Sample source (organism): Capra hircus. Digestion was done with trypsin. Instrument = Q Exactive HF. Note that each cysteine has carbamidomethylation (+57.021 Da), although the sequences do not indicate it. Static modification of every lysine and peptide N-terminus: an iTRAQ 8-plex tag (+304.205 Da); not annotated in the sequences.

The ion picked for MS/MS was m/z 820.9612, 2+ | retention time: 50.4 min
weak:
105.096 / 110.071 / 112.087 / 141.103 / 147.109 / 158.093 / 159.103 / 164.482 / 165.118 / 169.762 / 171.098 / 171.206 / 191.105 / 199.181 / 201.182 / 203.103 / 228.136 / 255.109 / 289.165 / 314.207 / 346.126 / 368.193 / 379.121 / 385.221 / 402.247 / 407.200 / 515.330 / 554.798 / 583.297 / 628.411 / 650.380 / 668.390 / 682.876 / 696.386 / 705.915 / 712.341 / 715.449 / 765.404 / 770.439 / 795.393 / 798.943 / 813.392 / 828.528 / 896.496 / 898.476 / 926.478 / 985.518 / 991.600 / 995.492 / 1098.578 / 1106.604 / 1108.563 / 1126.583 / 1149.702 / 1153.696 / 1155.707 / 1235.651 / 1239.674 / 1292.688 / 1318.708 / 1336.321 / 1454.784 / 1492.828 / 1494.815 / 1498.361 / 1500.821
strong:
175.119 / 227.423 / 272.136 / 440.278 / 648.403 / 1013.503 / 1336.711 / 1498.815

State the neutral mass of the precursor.
By the relation M = (m/z − 1.00728) × 2, M is 1639.908 Da.

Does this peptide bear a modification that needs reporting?
The answer is no.

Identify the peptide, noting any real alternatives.
TEDYLSLILNR
Certainty: almost certain

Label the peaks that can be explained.
imm. R-NH3 112.09
y1-NH3 158.09
y1 175.12
y2-NH3 272.14
y2 289.17
internal-LSL 314.21
y3-NH3 385.22
y3 402.25
y4 515.33
y5 628.41
y6 715.45
b4-H2O 795.39
b4 813.39
y7 828.53
a5 898.48
b5 926.48
a6 985.52
y8 991.60
b6-H2O 995.49
b6 1013.50
y9 1106.60
b7-H2O 1108.56
b7 1126.58
y10 1235.65
b8 1239.67

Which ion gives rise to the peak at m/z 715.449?
Peak m/z 715.449 -> y6: the last 6 residues (SLILNR), charge 1+.

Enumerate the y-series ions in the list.
y1, y2, y3, y4, y5, y6, y7, y8, y9 and y10.